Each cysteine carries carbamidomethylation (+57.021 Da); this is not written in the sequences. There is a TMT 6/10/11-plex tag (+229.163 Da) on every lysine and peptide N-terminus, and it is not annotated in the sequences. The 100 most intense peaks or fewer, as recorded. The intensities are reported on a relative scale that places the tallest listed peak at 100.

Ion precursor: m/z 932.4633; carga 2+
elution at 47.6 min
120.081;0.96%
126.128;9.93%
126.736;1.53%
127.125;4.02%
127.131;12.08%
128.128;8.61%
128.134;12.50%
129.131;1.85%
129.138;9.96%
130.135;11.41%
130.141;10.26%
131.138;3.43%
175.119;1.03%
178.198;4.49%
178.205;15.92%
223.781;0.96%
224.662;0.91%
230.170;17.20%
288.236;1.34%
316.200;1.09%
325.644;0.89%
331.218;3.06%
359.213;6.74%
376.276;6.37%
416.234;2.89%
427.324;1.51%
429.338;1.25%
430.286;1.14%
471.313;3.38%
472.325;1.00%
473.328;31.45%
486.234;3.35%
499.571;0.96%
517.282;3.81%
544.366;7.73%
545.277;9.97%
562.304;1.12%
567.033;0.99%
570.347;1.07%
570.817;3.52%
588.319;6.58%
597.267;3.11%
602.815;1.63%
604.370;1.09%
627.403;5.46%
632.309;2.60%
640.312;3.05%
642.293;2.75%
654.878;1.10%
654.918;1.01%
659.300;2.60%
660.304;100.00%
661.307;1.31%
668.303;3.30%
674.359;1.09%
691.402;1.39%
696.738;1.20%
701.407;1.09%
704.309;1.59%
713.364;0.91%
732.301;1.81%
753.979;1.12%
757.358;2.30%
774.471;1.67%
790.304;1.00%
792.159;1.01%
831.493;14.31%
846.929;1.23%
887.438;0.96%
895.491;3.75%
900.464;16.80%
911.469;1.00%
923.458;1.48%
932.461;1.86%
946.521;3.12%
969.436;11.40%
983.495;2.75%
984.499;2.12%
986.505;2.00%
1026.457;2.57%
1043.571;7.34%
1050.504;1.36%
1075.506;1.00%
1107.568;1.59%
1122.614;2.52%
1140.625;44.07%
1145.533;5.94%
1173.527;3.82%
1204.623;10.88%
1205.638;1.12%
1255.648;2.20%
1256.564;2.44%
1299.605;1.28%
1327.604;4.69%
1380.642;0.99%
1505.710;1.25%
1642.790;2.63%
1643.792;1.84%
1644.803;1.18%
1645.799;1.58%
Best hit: EGEDPPDGFM[Oxidation]APK (0.99)
Modifications: oxidation on M10
Theoretical neutral mass: 1862.9126 Da
Precursor error: -0.3 ppm
Matched intensity: 81%
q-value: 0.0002
Observed mass: 1862.912 Da
Peak assignments: 120.081: imm. F, 126.128: reporter ion, 127.125: reporter ion, 127.131: reporter ion, 128.128: reporter ion, 128.134: reporter ion, 129.131: reporter ion, 129.138: reporter ion, 130.135: reporter ion, 130.141: reporter ion, 131.138: reporter ion, 230.170: whole tag, 331.218: a(1), 359.213: b(1), 376.276: y(1), 416.234: b(2), 473.328: y(2), 517.282: a(3), 544.366: y(3), 545.277: b(3), 570.817: y(9)-CH4SO^2+, 602.815: y(9)^2+, 627.403: y(4)-CH4SO, 632.309: a(4), 642.293: b(4)-H2O, 660.304: b(4), 661.307: b(4) iso1, 691.402: y(4), 757.358: b(5), 774.471: y(5)-CH4SO, 831.493: y(6)-CH4SO, 895.491: y(6), 900.464: precursor-CH4SO^2+, 923.458: precursor-H2O^2+, 932.461: precursor^2+, 946.521: y(7)-CH4SO, 969.436: b(7), 1026.457: b(8), 1043.571: y(8)-CH4SO, 1107.568: y(8), 1140.625: y(9)-CH4SO, 1145.533: a(9), 1173.527: b(9), 1204.623: y(9), 1255.648: y(10)-CH4SO, 1256.564: b(10)-CH4SO, 1327.604: b(11)-CH4SO, 1505.710: y(12)

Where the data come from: Species: Mus musculus. Sample details: run type: fraction series; material: liver; genotype: Hlcs floxed; time: 24 h fasted; tmt mix: eGFP-injected control and iCre-injected Hlcs liver knockout; fraction: 11. Digestion protease: trypsin. The spectra come from Orbitrap Fusion Lumos, and fragmentation was by HCD.